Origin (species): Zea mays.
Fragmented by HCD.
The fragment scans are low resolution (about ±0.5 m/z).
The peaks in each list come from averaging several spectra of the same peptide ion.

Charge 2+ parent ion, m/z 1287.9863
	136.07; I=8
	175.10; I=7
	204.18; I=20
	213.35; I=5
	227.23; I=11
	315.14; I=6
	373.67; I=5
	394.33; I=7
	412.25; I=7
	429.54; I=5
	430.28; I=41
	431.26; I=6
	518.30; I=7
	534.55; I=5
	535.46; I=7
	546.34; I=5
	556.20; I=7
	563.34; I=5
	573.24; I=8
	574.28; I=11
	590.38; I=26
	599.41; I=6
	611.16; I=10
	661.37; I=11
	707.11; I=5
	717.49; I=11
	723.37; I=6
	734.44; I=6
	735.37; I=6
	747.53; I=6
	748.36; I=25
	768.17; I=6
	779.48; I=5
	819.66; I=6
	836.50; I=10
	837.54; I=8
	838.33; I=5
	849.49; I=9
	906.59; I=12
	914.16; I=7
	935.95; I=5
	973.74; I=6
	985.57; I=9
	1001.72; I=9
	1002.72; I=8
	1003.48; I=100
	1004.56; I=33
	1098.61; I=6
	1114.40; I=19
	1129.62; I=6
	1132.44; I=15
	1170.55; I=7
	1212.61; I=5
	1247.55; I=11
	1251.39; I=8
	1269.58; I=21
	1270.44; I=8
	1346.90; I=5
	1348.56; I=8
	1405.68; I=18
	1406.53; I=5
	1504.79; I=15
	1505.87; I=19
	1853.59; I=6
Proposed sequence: LNDGYC(cam)DC(cam)GDGTDEPGTSAC(cam)PEGK
Certainty: confident
Mods: carbamidomethylation on C6, carbamidomethylation on C8 and carbamidomethylation on C20
Chemical formula: C100H151N29O45S3
Matched intensity: 55%
Order not shown by the fragments: L1-Y5, C8-D10, P21-E22, G23-K24
Labelled peaks:
	136.07; I=8 <imm(Y)>
	175.10; I=7 <?>
	204.18; I=20 <y2>
	213.35; I=5 <?>
	227.23; I=11 <?>
	315.14; I=6 <?>
	373.67; I=5 <?>
	394.33; I=7 <?>
	412.25; I=7 <y4-H2O>
	429.54; I=5 <?>
	430.28; I=41 <y4>
	431.26; I=6 <y4 M+1>
	518.30; I=7 <?>
	534.55; I=5 <?>
	535.46; I=7 <?>
	546.34; I=5 <b5-NH3>
	556.20; I=7 <?>
	563.34; I=5 <b5>
	573.24; I=8 <y5-NH3>
	574.28; I=11 <?>
	590.38; I=26 <y5>
	599.41; I=6 <?>
	611.16; I=10 <?>
	661.37; I=11 <y6>
	707.11; I=5 <?>
	717.49; I=11 <?>
	723.37; I=6 <b6>
	734.44; I=6 <?>
	735.37; I=6 <?>
	747.53; I=6 <?>
	748.36; I=25 <y7>
	768.17; I=6 <?>
	779.48; I=5 <?>
	819.66; I=6 <?>
	836.50; I=10 <?>
	837.54; I=8 <?>
	838.33; I=5 <b7>
	849.49; I=9 <y8>
	906.59; I=12 <y9>
	914.16; I=7 <?>
	935.95; I=5 <?>
	973.74; I=6 <?>
	985.57; I=9 <y10-H2O>
	1001.72; I=9 <?>
	1002.72; I=8 <?>
	1003.48; I=100 <y10>
	1004.56; I=33 <y10 M+1>
	1098.61; I=6 <?>
	1114.40; I=19 <?>
	1129.62; I=6 <?>
	1132.44; I=15 <y11>
	1170.55; I=7 <b10>
	1212.61; I=5 <?>
	1247.55; I=11 <y12>
	1251.39; I=8 <?>
	1269.58; I=21 <?>
	1270.44; I=8 <?>
	1346.90; I=5 <?>
	1348.56; I=8 <y13>
	1405.68; I=18 <y14>
	1406.53; I=5 <y14 M+1>
	1504.79; I=15 <?>
	1505.87; I=19 <?>
	1853.59; I=6 <?>